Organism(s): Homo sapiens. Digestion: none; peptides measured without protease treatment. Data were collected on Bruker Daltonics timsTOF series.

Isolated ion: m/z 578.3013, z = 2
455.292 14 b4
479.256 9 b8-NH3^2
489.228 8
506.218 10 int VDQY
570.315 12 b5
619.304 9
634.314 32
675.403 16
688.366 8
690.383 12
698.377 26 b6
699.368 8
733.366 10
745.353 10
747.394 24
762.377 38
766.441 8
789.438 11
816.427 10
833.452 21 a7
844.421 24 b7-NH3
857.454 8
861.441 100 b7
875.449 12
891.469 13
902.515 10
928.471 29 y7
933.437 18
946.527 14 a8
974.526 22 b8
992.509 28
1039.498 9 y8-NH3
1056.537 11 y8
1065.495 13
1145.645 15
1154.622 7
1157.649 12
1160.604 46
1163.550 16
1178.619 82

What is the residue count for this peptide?
9 residues.

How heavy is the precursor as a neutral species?
Result 1154.588 Da; calc: (m/z − 1.00728) × 2.

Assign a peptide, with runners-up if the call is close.
- VQKVDQYLY (prob. 0.99)

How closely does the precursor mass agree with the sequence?
The calculated m/z equals 578.3059; accordingly, the error equals -7.9 ppm.